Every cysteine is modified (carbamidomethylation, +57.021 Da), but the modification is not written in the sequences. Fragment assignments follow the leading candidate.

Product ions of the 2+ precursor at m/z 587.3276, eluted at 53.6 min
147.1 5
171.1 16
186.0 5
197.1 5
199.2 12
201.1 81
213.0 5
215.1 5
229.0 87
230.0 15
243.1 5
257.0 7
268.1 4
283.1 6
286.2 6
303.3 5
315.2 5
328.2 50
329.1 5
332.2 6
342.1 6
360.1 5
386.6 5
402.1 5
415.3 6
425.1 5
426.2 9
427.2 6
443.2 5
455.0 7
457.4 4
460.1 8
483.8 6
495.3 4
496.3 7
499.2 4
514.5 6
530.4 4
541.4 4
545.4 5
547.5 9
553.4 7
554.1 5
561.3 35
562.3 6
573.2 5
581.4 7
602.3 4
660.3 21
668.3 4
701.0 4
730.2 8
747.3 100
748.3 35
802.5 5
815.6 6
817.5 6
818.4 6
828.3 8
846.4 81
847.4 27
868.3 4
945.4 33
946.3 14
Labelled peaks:
147.1,y1
332.2,y3
460.1,y4
561.3,y5
660.3,y6
747.3,y7
846.4,y8
945.4,y9
229.0,b2
328.2,b3
427.2,b4
730.2,y7-NH3
828.3,y8-H2O
201.1,a2
562.3,y5 M+1
748.3,y7 M+1
847.4,y8 M+1
946.3,y9 M+1
Shortlist:
1. DIVVSVTQNAK (0.99)
Mods: none | Formula: C50H88N14O18 | Theoretical neutral mass: 1172.6401 Da | Protein match: Copper amine oxidase domain protein (HMPREF0389_01225, D6GSY8) | Position in protein: 642-652 | Taxon: Filifactor alocis | Measured neutral mass: 1172.641 Da | Specificity: one end was not made by the enzyme | Stretches of unproven order: D1-I2, N9-A10

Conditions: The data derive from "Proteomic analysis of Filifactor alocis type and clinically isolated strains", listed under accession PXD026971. The biological material was derived from Filifactor alocis. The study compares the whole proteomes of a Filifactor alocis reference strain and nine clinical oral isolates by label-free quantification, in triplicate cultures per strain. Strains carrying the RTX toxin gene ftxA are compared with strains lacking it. Sample details: material: cells; medium: fastidious anaerobe agar; time: 3 days; extract: tryptic digest (PreOmics iST). Digestion of the proteins employed trypsin. Peptides were fragmented with HCD and the spectra were recorded on Orbitrap Fusion. Fragment m/z values are accurate only to about 0.5.